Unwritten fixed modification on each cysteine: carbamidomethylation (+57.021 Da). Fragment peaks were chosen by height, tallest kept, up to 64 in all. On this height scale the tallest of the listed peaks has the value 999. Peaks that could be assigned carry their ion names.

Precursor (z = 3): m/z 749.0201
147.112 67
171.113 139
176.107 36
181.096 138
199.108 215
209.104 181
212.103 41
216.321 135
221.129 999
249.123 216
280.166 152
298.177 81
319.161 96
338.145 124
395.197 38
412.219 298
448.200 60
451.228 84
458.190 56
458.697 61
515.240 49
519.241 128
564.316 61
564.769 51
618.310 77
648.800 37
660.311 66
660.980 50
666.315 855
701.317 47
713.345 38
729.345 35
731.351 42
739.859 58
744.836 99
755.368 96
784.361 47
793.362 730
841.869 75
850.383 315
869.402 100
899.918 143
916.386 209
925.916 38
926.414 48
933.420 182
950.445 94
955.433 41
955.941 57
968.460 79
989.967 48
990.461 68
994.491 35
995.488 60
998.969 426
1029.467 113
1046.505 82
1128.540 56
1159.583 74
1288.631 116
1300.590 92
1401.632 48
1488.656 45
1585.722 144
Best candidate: unidentified
Precursor neutral mass: 2244.038 Da

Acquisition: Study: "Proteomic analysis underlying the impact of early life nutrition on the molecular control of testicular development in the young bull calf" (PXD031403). The sample originates from Bos taurus. Cleaved with trypsin. The measurements used Q Exactive as the mass spectrometer and HCD for fragmentation.